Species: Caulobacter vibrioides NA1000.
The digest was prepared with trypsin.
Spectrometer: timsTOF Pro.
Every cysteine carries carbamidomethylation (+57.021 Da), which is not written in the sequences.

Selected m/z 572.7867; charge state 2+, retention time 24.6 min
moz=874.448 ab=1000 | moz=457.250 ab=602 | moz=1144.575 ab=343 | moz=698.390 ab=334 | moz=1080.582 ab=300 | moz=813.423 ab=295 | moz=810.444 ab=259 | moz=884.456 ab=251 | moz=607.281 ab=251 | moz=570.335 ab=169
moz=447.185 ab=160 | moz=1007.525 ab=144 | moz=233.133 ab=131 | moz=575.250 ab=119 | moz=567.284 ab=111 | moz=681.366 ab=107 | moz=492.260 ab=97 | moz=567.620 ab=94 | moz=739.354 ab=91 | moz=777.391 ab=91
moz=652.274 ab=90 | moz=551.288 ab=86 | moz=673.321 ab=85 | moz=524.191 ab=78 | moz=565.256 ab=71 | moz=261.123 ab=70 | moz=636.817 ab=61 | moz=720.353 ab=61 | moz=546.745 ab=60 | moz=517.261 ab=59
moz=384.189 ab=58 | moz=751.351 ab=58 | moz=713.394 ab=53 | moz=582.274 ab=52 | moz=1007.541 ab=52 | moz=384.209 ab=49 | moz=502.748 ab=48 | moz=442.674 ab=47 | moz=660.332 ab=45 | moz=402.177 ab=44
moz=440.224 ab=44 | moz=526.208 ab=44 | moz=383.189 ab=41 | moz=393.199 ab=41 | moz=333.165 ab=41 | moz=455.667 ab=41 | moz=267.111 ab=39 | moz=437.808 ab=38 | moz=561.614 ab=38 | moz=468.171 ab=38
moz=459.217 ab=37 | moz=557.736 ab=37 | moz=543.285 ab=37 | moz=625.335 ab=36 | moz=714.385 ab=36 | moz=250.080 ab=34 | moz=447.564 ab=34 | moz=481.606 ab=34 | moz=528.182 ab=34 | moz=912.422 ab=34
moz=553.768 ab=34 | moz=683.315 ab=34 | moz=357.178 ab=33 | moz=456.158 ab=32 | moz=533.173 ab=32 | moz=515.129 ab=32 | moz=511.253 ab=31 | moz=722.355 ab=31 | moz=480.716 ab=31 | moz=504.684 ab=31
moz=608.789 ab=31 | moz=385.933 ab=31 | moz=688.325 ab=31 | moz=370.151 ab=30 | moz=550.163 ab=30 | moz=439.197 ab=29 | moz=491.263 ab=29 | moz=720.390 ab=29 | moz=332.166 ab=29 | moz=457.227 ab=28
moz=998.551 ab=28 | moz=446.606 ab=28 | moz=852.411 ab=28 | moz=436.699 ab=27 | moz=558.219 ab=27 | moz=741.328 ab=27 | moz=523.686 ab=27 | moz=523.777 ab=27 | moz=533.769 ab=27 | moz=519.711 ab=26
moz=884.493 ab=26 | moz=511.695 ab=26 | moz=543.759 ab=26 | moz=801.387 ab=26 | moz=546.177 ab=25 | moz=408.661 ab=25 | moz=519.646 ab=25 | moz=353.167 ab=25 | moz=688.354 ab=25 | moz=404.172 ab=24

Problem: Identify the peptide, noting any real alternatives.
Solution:
* M[+15.9949]LADQIPNAR (prob. 0.90)

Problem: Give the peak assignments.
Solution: a2 = 233.133, b2 = 261.123, b3 = 332.166, int DQI = 357.178, b4-CH4SO = 383.189, y4-NH3 = 440.224, b4 = 447.185, y4 = 457.250, b5-NH3 = 558.219, y5 = 570.335, b5 = 575.250, a6 = 660.332, y6-NH3 = 681.366, b6 = 688.325, y6 = 698.390, y7 = 813.423, y8 = 884.456, precursor = 1144.575
Probable co-eluting peptide: AAEPGLDVM[+15.9949]AR, charge 2, m/z 573.28; its peaks: y4 = 492.260, y5 = 607.281, y7 = 777.391, y8 = 874.448